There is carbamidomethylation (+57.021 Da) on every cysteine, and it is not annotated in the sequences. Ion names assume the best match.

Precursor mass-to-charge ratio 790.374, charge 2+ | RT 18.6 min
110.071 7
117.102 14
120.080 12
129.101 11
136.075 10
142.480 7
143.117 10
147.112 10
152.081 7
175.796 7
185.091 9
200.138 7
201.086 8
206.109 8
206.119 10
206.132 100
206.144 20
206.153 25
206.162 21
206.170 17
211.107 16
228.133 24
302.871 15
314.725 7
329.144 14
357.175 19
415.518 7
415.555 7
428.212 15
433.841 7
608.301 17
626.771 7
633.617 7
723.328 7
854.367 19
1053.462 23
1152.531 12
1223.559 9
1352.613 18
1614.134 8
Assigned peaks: 228.13 b2; 1053.46 y9; 854.37 y7; 357.18 b3; 1352.61 y12; 608.30 y5; 211.11 b2-NH3; 428.21 b4; 329.14 QEA internal; 120.08 immonium F; 1152.53 y10; 129.10 y1-H2O; 147.11 y1; 1223.56 y11; 200.14 a2; 723.33 y6
Proposed sequence: VQEAVAQMDFQGEK
Confidence in the match: high, 99%
Could also be: nothing close
Mods: none
Molecular formula: C67H106N18O24S
Bond coverage: 8 of 13
Species: Mus musculus
Precursor neutral mass: 1578.733 Da
Order not fixed by the main ion series: V1-Q2, A6-Q7, F10-E13

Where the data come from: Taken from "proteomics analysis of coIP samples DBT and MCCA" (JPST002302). Species of origin: Mus musculus. The sample: treatment: anti-DBT antibody pull-down. Proteins were digested with trypsin. Fragment spectra were generated by HCD and measured on Q Exactive.